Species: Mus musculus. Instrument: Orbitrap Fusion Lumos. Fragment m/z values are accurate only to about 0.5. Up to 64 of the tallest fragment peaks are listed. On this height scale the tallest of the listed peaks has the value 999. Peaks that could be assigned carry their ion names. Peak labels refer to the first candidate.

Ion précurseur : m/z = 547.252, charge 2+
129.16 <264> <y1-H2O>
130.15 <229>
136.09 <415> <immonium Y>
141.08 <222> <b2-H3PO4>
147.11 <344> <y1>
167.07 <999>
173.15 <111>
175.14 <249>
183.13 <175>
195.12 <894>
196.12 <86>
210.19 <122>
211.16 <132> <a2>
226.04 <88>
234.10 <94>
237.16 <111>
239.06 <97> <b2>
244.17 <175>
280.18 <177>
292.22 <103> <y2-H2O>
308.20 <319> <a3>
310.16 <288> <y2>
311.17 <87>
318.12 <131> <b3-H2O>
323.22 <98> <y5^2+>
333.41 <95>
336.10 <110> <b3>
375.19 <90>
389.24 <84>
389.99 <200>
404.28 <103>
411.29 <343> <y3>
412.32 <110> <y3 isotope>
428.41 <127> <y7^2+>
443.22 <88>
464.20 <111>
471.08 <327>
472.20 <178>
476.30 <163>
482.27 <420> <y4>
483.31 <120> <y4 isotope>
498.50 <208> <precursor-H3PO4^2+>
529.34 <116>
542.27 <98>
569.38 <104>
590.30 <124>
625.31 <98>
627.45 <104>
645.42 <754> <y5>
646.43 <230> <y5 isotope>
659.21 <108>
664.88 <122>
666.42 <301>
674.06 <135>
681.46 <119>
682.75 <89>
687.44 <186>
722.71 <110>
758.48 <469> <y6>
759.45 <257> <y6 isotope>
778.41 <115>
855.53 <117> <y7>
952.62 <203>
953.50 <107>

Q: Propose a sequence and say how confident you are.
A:
1) AS[+79.9663]PLYATYK | firm